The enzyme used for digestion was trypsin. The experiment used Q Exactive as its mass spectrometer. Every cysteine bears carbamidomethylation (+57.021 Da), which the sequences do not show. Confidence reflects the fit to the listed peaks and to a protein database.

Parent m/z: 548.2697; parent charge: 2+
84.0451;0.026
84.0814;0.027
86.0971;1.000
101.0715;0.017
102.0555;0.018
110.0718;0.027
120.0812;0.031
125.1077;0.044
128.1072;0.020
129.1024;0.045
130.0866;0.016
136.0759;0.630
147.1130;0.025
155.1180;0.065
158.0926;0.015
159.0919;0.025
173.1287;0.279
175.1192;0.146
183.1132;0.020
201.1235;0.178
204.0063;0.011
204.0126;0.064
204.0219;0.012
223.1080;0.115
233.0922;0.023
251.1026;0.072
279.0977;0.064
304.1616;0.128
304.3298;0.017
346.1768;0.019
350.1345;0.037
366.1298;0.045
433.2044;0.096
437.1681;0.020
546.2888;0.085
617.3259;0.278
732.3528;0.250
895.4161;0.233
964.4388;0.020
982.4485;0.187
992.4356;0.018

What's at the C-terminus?
Arginine, R.

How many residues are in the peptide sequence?
Its length is 9 residues.

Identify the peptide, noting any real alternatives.
LSYDAIEER - confident

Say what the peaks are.
immonium E-H2O 84.0451; immonium L/I 86.0971; immonium E 102.0555; immonium Y 136.0759; y1-NH3 158.0926; a2 173.1287; y1 175.1192; b2-H2O 183.1132; b2 201.1235; internal SY-CO 223.1080; internal SY-H2O 233.0922; internal SY 251.1026; internal YD 279.0977; y2 304.1616; b3-H2O 346.1768; internal YDA 350.1345; internal SYD 366.1298; y3 433.2044; internal SYDA 437.1681; y4 546.2888; y5 617.3259; y6 732.3528; y7 895.4161; y8-H2O 964.4388; y8 982.4485

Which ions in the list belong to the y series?
y1, y2, y3, y4, y5, y6, y7 and y8.

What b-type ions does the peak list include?
b2.